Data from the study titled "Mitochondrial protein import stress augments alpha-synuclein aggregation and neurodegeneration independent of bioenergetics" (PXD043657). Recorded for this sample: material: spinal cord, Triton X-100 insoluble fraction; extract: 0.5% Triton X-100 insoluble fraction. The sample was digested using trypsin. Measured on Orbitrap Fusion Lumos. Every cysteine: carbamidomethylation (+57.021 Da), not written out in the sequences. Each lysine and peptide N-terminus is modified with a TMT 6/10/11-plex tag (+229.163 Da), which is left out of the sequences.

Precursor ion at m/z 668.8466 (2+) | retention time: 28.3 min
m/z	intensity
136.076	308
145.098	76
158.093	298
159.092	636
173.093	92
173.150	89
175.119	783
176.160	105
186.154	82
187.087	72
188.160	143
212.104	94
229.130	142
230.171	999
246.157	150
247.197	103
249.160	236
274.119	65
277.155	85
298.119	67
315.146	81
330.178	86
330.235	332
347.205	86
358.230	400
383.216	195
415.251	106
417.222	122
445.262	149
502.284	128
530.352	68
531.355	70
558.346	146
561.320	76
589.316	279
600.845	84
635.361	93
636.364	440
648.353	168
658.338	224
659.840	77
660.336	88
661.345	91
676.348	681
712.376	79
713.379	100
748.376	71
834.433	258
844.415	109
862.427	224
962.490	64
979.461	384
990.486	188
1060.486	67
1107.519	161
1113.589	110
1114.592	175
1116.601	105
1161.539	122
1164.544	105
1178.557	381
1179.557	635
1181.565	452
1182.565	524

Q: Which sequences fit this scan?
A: QGSSSWQTAR (99%)

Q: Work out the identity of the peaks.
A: 145.098 [internal-TA-CO] | 158.093 [y1-NH3] | 159.092 [imm W] | 173.093 [internal-TA] | 175.119 [y1] | 229.130 [y2-NH3] | 230.171 [tag ion] | 246.157 [y2] | 274.119 [internal-SW] | 315.146 [internal-WQ] | 330.178 [y3-NH3] | 330.235 [a1] | 347.205 [y3] | 358.230 [b1] | 415.251 [b2] | 502.284 [b3] | 561.320 [a4] | 589.316 [b4] | 648.353 [a5] | 658.338 [b5-H2O] | 659.840 [precursor-H2O++] | 660.336 [precursor-NH3++] | 661.345 [y5] | 676.348 [b5] | 748.376 [y6] | 834.433 [a6] | 844.415 [b6-H2O] | 862.427 [b6] | 962.490 [a7] | 979.461 [y9] | 990.486 [b7]